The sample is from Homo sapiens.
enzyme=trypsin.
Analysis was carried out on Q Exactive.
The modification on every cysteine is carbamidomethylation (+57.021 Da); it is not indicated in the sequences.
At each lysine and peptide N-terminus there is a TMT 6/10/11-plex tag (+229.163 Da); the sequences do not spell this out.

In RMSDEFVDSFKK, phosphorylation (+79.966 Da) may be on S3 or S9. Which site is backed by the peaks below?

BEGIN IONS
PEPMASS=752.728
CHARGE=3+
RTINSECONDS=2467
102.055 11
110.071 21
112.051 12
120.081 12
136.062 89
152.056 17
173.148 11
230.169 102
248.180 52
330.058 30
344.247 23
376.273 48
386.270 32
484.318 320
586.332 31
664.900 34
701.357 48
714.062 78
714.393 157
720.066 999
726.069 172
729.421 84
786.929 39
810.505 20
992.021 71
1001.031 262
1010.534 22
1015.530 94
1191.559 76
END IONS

The site turns out to be S3: RMS(ph)DEFVDSFKK. y4++ at 484.318, y8++ at 729.421 and y9++ at 786.929 will fit S3 but will not fit S9.

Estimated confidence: 99%
Ions assigned: precursor-H3PO4+++ (720.066), y4++ (484.318), intact tag (230.169), y8++ (729.421), b8-H3PO4 (1191.559), b4-H3PO4 (701.357), y1 (376.273), y9++ (786.929), y7++ (664.900), b1 (386.270), b3-H3PO4 (586.332), F immonium (120.081), E immonium (102.055)